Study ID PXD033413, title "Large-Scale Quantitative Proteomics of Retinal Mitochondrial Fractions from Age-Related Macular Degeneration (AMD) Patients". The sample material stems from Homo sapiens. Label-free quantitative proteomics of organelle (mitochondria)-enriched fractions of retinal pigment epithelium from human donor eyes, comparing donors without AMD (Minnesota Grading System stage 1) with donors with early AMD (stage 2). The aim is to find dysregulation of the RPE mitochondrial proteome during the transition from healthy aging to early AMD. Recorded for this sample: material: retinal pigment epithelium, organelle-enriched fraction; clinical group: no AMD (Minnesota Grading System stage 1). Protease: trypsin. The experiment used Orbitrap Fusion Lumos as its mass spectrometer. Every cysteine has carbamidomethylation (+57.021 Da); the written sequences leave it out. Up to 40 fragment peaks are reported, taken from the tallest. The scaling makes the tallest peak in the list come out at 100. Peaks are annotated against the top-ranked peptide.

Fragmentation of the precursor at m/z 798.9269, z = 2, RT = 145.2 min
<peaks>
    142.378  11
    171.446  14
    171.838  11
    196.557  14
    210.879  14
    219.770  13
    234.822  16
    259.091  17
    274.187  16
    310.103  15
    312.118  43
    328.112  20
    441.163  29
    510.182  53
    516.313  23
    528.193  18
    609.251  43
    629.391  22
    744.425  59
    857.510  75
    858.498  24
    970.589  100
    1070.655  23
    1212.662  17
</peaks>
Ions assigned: int(EE) = 259.09, y2 = 274.19, b3 = 312.12, b4 = 441.16, b5-H2O = 510.18, y4 = 516.31, b5 = 528.19, b6-H2O = 609.25, y5 = 629.39, y6 = 744.43, y7 = 857.51, y8 = 970.59
Top candidate: [Gln->pyro-Glu]-QAEESVLIDILEVR
Certainty: 99%
Next best: none close
Mods: cyclisation to pyroglutamate on the N-terminus
Molecular formula: C70H117N17O25
Theoretical neutral mass: 1595.8407 Da
Bonds covered: 9 of 13
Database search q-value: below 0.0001
Protein: VPS10 domain-containing receptor SorCS2 (SORCS2, Q96PQ0)
Location: 436-449
Species: Homo sapiens
Stretches of unproven order: Q1-E3, L11-E12, V13-R14